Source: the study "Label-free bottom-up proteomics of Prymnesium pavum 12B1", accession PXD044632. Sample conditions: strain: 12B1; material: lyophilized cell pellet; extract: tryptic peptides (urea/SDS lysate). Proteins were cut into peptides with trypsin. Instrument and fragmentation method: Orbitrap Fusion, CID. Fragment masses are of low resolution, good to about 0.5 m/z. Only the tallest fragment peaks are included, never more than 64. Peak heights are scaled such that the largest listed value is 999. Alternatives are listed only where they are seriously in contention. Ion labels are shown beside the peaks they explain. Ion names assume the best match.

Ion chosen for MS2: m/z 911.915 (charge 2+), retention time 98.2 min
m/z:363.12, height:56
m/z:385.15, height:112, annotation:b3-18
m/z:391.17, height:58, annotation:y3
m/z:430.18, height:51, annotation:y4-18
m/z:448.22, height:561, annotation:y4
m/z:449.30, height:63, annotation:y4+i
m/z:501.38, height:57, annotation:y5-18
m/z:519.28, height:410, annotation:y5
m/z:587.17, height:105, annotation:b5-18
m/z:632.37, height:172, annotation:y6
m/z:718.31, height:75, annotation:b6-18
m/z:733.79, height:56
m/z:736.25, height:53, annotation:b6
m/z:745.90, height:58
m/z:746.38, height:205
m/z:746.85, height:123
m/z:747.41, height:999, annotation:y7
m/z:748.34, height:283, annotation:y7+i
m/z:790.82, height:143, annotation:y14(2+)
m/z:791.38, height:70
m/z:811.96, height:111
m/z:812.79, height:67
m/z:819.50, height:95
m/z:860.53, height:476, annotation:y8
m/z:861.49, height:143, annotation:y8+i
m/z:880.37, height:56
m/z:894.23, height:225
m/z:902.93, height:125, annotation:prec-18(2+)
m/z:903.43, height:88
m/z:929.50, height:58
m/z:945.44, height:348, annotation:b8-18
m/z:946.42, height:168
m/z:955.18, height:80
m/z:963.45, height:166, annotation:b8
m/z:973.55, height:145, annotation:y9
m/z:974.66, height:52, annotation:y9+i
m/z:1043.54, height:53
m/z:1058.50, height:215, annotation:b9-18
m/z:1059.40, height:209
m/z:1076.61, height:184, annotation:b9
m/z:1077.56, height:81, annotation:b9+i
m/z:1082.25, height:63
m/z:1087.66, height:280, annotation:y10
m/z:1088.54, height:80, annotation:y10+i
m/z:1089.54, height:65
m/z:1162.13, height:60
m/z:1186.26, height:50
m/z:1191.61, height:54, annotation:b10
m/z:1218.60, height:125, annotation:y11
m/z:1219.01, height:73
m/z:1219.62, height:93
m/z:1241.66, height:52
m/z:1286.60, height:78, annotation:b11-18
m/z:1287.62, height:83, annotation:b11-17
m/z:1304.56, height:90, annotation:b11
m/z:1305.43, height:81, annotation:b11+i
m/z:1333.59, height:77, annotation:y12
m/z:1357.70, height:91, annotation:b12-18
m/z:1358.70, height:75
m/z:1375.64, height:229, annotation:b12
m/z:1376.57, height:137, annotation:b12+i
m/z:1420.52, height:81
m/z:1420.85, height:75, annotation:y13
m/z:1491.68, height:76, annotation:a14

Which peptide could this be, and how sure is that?
- EIC(cam)SDMNLIDLAGSER: 0.99

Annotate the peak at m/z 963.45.
That's b8 at m/z 963.45, in other words the first 8 residues (EICSDMNL), charge 1+.

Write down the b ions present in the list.
b6, b8, b9, b10, b11 and b12.

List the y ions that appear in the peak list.
y3, y4, y5, y6, y7, y8, y9, y10, y11, y12, y13 and y14.